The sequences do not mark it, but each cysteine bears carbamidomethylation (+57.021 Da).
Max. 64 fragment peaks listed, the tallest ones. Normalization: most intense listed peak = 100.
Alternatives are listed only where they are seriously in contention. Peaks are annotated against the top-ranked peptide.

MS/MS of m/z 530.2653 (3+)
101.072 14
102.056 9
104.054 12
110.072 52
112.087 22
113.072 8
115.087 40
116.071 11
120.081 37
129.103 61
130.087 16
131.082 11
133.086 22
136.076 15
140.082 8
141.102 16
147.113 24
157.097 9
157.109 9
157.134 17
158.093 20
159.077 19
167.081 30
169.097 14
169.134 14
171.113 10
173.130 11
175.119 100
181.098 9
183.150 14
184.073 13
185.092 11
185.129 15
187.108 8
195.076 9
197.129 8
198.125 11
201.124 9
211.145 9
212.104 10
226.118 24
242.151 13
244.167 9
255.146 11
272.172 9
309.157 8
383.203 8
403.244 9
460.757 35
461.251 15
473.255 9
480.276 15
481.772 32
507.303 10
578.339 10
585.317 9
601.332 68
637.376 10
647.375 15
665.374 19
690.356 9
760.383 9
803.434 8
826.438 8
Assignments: y1 +R = 175.119 | y5 = 601.332 | y7 +PQ = 826.438 | y1-18 = 157.109 | y1-17 = 158.093 | b5-98 = 507.303 | b6-98 = 578.339 | b7-98 = 665.374 | immonium Q = 101.072 | immonium E = 102.056 | immonium R-17 = 112.087
Sequence: S(+79.97)RPALASPQPLSER (medium, 65%); SRPALAS(+79.97)PQPLSER (very low, 25%)
Too few site-determining ions to place the modification firmly.

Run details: The sample material stems from Neurospora crassa. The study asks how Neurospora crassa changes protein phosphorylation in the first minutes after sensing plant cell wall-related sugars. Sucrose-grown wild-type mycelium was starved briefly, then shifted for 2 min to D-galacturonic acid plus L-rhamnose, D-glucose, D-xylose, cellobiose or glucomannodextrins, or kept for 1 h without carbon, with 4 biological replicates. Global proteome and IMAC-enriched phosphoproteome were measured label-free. Recorded for this sample: strain: FGSC 2489; genotype: wild type; medium: Vogel's salts, pre-grown on 2% sucrose; treatment: cellobiose; dose: 0.5%; time: 2 minute; extract: IMAC phosphopeptide enrichment. Enzyme used for proteolysis: trypsin. Mass spectrometer used: Q Exactive.